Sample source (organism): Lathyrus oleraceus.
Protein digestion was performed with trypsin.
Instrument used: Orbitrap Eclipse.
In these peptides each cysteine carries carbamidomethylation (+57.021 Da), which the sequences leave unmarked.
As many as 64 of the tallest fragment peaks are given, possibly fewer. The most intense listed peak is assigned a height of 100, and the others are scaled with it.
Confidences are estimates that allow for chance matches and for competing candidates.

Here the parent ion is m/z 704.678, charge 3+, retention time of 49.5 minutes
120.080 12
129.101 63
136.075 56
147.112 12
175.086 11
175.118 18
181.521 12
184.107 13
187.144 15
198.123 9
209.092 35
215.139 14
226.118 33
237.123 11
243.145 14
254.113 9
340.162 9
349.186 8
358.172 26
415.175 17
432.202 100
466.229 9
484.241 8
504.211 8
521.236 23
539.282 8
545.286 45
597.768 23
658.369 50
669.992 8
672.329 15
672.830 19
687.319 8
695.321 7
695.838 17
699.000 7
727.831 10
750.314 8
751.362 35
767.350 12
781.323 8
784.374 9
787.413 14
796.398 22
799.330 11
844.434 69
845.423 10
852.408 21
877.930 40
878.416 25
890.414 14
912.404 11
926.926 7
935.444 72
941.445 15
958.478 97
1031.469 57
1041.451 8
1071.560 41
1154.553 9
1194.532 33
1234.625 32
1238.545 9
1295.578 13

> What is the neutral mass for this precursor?
The calculation (m/z − 1.00728) × 3 returns 2111.012 Da.

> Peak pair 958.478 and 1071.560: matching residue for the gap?
That is a gap of 113.082, so it matches leucine or isoleucine (L/I) (residue mass 113.084).

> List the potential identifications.
NKDYGGDKYINGEIIPCR
Estimated confidence: very high, 99%
Not ruled out: n/a

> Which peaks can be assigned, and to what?
136.075 imm(Y); 175.118 y1; 226.118 b2-NH3; 243.145 b2; 340.162 b3-H2O; 358.172 b3; 415.175 y3-NH3; 432.202 y3; 504.211 b4-NH3; 521.236 b4; 545.286 y4; 658.369 y5; 699.000 precursor-NH3^3; 727.831 b13^2; 784.374 b14^2; 787.413 y6; 796.398 y14^2; 844.434 y7; 877.930 y15^2; 926.926 y16-NH3^2; 935.444 y16^2; 941.445 y8-NH3; 958.478 y8; 1071.560 y9; 1154.553 b10; 1234.625 y10

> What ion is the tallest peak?
At m/z 432.202 the ion is y3, which denotes the last 3 residues (PCR), charge 1+.

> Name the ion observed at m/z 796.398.
m/z 796.398 is due to y14^2, that is, the last 14 residues (GGDKYINGEIIPCR), charge 2+.

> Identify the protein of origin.
Multiple organellar RNA editing factor 9 (KIW84_015578, A0A9D5BR69, Pisum sativum), residues 172 to 189.